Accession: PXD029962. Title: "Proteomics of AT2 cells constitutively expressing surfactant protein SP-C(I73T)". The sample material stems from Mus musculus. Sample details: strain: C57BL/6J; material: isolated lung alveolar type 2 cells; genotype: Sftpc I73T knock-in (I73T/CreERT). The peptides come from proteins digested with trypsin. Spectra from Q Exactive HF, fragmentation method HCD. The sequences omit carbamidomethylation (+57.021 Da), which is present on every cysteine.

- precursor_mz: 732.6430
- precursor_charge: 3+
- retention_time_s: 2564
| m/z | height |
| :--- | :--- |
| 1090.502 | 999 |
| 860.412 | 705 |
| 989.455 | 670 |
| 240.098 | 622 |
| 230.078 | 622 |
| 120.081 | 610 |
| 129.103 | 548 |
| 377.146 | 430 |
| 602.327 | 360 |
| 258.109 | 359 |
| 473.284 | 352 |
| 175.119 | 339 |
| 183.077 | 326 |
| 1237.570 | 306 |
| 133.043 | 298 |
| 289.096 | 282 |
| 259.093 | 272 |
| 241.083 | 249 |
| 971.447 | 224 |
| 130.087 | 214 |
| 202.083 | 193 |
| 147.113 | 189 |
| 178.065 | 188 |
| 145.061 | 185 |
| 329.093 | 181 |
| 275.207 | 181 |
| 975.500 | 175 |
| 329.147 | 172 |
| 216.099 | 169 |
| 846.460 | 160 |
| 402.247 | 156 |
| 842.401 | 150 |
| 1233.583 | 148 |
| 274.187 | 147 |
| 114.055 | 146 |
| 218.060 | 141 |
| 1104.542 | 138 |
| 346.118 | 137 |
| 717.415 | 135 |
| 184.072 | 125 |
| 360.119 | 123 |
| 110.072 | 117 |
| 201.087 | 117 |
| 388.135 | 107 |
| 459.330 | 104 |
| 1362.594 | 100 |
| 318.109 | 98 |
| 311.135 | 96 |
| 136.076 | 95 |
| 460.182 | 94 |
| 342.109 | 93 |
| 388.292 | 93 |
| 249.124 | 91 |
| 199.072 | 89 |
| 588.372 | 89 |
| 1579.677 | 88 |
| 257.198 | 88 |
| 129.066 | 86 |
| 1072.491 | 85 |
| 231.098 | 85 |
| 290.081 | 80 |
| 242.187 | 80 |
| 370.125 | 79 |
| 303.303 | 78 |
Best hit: (+42.01)-ASGACQGCEEEEEEEALKK
Confidence: 99%
Also possible: none
Theoretical neutral mass: 2194.8994 Da
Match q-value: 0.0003
Protein's organism: Mus musculus
Order not fixed by the main ion series: C5-Q6, G7-E9
Explained peaks:
240.098,b3-H2O
129.103,y1-H2O
258.109,b3
183.077,b2-H2O
133.043,imm. C(cam)
289.096,internal GAC
130.087,y1-NH3
147.113,y1
275.207,y2
975.500,y8
329.147,b4
216.099,internal SGA
846.460,y7
1233.583,y10
114.055,b1
1104.542,y9
346.118,internal CQG
717.415,y6
201.087,b2
388.135,internal EEE
459.330,y4
311.135,b4-H2O
388.292,y3
588.372,y5
1579.677,y13
257.198,y2-H2O
370.125,internal EEE-H2O